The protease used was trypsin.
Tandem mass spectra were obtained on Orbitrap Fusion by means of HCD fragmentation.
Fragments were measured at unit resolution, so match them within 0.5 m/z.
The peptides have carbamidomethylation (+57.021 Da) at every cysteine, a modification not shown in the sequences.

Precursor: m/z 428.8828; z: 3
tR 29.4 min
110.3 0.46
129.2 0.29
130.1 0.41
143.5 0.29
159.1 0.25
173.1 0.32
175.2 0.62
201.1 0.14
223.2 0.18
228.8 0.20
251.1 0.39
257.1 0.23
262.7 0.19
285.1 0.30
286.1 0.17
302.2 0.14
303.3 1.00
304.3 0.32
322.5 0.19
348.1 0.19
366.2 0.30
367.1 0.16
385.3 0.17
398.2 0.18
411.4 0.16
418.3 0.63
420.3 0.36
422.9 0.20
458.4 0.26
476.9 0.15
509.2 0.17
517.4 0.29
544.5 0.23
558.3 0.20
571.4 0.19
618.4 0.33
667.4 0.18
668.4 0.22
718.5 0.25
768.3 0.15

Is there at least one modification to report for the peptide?
No, there is none to report.

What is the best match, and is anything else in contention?
HLDWDTVDKR - 99%

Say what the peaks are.
110.3 imm H, 159.1 imm W, 175.2 y1, 223.2 a2, 251.1 b2, 303.3 y2, 366.2 b3, 418.3 y3, 422.9 p-H2O^3, 517.4 y4, 618.4 y5, 667.4 b5, 768.3 b6

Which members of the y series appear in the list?
y1, y2, y3, y4 and y5.

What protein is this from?
Peptide chain release factor 2 (prfB, A0AAX3W9U9), residues 22 to 31.

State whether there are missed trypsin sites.
The number of missed sites is 1: after K9.

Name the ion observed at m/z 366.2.
The annotation at m/z 366.2 is b3, which stands for the first 3 residues (HLD), charge 1+.